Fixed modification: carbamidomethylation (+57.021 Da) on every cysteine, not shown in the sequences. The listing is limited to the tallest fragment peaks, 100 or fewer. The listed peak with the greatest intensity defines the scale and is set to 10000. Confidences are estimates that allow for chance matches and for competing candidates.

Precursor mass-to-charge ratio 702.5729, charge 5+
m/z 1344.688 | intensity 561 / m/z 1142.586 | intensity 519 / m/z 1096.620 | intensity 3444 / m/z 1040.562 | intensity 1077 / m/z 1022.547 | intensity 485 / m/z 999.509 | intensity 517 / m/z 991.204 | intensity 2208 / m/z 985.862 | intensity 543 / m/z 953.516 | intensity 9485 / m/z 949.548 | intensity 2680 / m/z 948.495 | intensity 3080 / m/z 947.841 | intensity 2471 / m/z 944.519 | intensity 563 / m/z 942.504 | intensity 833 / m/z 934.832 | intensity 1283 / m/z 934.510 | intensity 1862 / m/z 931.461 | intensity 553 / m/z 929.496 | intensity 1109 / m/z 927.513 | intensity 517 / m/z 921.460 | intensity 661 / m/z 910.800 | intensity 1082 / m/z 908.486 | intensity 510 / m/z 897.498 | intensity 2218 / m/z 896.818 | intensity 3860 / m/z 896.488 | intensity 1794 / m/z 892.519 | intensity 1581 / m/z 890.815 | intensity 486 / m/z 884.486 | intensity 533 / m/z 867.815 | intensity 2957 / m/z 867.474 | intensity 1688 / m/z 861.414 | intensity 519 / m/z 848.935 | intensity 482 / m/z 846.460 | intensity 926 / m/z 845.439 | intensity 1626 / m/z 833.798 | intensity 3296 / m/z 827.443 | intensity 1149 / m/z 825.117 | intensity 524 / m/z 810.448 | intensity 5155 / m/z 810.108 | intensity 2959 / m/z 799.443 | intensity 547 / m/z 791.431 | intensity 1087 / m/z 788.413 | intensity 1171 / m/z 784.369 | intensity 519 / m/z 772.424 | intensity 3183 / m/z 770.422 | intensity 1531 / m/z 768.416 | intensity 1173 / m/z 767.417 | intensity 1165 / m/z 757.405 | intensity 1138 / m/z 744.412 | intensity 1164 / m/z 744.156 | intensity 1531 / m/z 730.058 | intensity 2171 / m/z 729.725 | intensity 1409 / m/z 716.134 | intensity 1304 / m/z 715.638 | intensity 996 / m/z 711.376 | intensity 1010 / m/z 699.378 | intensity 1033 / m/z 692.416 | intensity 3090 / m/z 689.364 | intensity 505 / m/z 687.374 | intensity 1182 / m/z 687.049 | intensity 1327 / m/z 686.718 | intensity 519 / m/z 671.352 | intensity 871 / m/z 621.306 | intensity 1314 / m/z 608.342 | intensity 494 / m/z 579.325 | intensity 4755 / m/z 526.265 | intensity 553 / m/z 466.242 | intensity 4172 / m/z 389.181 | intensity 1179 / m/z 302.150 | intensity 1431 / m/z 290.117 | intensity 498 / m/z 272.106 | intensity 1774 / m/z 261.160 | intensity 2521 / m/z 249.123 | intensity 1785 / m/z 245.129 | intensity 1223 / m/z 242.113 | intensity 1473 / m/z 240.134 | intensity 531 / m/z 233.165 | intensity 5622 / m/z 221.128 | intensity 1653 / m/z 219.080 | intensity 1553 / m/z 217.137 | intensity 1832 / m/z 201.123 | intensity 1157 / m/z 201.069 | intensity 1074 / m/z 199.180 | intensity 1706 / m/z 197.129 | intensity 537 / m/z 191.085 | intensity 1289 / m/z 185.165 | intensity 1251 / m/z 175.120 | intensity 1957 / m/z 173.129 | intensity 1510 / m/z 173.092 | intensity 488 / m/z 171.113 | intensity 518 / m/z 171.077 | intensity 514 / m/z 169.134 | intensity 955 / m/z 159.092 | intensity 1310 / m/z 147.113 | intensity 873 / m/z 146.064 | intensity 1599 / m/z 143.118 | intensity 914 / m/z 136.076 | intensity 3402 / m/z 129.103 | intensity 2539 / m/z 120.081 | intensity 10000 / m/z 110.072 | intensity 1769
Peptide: M(ox)AATFIGNSTAIQELFKRISEQFTAMFRRK [90%]
Molecular formula: C156H250N44O44S2
Calculated monoisotopic mass: 3507.8119 Da
Backbone bonds with an ion: 14 of 29
From protein: Tubulin beta-4A chain (TUBB4A, P04350)
Residues: 363-392
Measured neutral mass: 3507.828 Da
Assignments: 120.081 Imm-F | 129.103 y1-H2O | 147.113 y1 | 191.085 a2 | 201.069 b2-H2O | 219.080 b2 | 272.106 b3-H2O | 290.117 b3 | 686.718 y16 3+ | 729.725 y17 3+ | 730.058 y17 3+ isotope | 757.405 y12 2+ | 772.424 y18 3+ | 791.431 y6-NH3 | 810.108 y19 3+ | 810.448 y19 3+ isotope | 833.798 y20 3+ | 867.474 y21 3+ | 867.815 y21 3+ isotope | 896.488 y22 3+ | 896.818 y22 3+ isotope | 934.510 y23 3+ | 953.516 y24 3+ | 991.204 y25 3+

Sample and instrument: The material is from Homo sapiens. Digest: trypsin. Ion dissociation was performed by HCD.